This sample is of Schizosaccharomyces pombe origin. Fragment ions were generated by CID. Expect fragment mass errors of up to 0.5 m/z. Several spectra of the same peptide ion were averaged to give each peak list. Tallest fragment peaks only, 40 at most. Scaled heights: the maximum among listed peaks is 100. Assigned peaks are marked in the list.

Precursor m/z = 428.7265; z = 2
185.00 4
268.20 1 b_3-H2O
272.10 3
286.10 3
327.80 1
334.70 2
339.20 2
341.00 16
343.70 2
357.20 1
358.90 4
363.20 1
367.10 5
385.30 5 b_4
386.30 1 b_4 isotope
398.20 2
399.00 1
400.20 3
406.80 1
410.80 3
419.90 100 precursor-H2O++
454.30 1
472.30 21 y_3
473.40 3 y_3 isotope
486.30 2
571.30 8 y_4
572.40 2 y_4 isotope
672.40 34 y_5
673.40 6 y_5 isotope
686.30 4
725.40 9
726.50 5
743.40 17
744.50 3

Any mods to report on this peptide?
The answer is yes: carbamidomethylation on C6.

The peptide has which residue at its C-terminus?
Arginine, written R.

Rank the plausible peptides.
AITVHC(cam)R
Confidence: 95%

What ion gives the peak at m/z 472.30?
The peak at m/z 472.30 is the ion y_3, which here means the last 3 residues (HCR), charge 1+.

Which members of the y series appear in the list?
y3, y4 and y5.

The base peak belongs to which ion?
The ion observed at m/z 419.90 is precursor-H2O++. It represents the whole peptide after loss of water.